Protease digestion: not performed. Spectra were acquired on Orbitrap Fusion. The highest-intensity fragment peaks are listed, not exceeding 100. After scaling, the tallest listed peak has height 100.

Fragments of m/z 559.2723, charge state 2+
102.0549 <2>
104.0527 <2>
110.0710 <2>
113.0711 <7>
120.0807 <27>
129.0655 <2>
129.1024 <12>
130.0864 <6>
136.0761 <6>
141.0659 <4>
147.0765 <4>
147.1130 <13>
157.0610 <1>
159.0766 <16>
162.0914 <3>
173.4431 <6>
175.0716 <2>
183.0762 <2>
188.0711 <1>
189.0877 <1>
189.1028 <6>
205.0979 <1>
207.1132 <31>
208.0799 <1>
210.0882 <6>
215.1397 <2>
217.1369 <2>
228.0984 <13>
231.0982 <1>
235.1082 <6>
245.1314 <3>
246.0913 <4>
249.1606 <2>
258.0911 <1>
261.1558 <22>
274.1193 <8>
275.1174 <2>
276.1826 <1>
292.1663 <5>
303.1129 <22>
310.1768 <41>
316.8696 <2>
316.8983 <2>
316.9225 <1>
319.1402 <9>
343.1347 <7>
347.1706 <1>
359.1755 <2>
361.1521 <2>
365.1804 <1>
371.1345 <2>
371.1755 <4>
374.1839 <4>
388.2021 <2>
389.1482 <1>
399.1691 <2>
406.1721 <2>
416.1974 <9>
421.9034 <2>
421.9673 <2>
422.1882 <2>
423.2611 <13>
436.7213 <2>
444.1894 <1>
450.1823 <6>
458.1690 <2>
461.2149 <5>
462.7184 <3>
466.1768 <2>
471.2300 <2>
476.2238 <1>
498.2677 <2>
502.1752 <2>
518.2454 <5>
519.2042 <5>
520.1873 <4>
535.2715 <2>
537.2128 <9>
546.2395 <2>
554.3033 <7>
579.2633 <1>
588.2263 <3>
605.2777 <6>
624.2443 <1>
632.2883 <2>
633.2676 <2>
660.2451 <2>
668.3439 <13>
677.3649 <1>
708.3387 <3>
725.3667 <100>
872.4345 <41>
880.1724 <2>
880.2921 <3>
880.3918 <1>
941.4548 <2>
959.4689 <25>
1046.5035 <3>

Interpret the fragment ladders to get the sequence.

The precursor m/z of 559.2723 at charge 2+ translates to a neutral mass of 1116.530 Da.

y fragments, read from the C-terminus, starting with one water and one proton (19.018):
y1 147.1130: +128.0952 = K
y2 310.1768: +163.0638 = Y
y3 423.2611: +113.0843 = L/I
y4 554.3033: +131.0422 = M
y5 668.3439: +114.0406 = N
y6 725.3667: +57.0228 = G
y7 872.4345: +147.0678 = F
y8 959.4689: +87.0344 = S
y9 1046.5035: +87.0346 = S
Gap from the last y ion to MH+: 71.03 = A

ASSFGNMIYK, calculated mass 1116.527 Da, is the peptide that was matched. Telling L from I takes more than these masses.

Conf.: 99%
Peak assignments:
104.0527: immonium M
120.0807: immonium F
129.1024: y1-H2O
130.0864: y1-NH3
136.0761: immonium Y
141.0659: b2-H2O
147.0765: int. SS-CO
147.1130: y1
157.0610: int. SS-H2O
159.0766: b2
175.0716: int. SS
205.0979: int. FG
207.1132: int. SF-CO
217.1369: int. MI-CO
228.0984: b3-H2O
235.1082: int. SF
245.1314: int. MI
246.0913: int. NM
292.1663: y2-H2O
303.1129: int. GNM
310.1768: y2
319.1402: int. FGN
359.1755: int. NMI
406.1721: int. SFGN
416.1974: int. GNMI
423.2611: y3
436.7213: y7 2+
450.1823: int. FGNM
471.2300: y8-H2O 2+
554.3033: y4
668.3439: y5
708.3387: y6-NH3
725.3667: y6
872.4345: y7
941.4548: y8-H2O
959.4689: y8
1046.5035: y9